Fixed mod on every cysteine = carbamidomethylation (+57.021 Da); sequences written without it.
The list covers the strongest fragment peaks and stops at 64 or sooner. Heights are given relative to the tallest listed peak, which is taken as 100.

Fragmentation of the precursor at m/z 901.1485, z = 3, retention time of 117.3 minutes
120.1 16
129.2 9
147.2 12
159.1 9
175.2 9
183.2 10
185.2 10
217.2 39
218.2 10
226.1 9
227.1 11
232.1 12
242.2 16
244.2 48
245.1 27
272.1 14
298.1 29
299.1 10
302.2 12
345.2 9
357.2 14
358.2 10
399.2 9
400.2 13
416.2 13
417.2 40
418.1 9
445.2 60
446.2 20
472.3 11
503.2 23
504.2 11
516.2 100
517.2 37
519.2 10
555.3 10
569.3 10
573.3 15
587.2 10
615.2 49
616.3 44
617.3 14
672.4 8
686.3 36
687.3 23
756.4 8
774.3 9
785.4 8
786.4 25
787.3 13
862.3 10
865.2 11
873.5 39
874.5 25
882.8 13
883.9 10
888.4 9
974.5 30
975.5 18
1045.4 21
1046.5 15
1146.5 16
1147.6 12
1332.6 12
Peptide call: [+26.0157]-VGDFAVAVGNPFGLGQTATSGIISALGR [0.90]
Modified residues: an acetaldehyde adduct on the N-terminus
Calculated monoisotopic mass: 2700.4235 Da
Mass error: +0.1 ppm
Share of listed intensity explained: 52%
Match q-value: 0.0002
Neutral mass: 2700.424 Da
Order not shown by the fragments: V1-G2, G9-Q16, T19-S20, G21-I23
Fragment ions: 120.1 = imm. F, 175.2 = y1, 183.2 = b2, 232.1 = y2, 298.1 = b3, 345.2 = y3, 399.2 = y4-NH3, 416.2 = y4, 445.2 = b4, 446.2 = b4 M+1, 503.2 = y5, 516.2 = b5, 517.2 = b5 M+1, 587.2 = a6, 615.2 = b6, 686.3 = b7, 785.4 = b8, 786.4 = y8, 787.3 = y8 M+1, 873.5 = y9 or y18(2+), 974.5 = y10, 975.5 = y10 M+1, 1045.4 = y11, 1046.5 = y11 M+1, 1146.5 = y12, 1147.6 = y12 M+1

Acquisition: The sample is from Salmonella phage SPN3US. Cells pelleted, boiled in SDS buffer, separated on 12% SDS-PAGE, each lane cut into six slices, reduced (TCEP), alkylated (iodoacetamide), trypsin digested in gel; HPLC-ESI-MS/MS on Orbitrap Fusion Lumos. Proteolytic enzyme: trypsin. Acquisition was done on Orbitrap Fusion Lumos. Fragment m/z values are accurate only to about 0.5.